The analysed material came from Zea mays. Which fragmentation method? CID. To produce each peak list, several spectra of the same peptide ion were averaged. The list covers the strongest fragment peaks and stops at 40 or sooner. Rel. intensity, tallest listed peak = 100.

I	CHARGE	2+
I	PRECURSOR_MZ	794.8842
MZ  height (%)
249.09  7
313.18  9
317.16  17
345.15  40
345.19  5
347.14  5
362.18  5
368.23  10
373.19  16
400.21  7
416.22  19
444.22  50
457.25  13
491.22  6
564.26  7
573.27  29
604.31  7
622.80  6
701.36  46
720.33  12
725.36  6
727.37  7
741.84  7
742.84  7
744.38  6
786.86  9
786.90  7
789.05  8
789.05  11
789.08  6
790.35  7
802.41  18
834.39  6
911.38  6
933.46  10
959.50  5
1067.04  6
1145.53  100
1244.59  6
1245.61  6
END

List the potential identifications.
AAAMVPDMTPFPANR [near certain, 99%]

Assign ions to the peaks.
457.25: y4, 604.31: y5, 701.36: y6, 802.41: y7, 933.46: y8, 1145.53: y10, 573.27: y10(2+), 1244.59: y11, 622.80: y11(2+), 345.15: b4, 444.22: b5, 564.26: y10-H2O(2+), 317.16: a4, 416.22: a5, 373.19: internal-AAMV, 1245.61: y11 iso1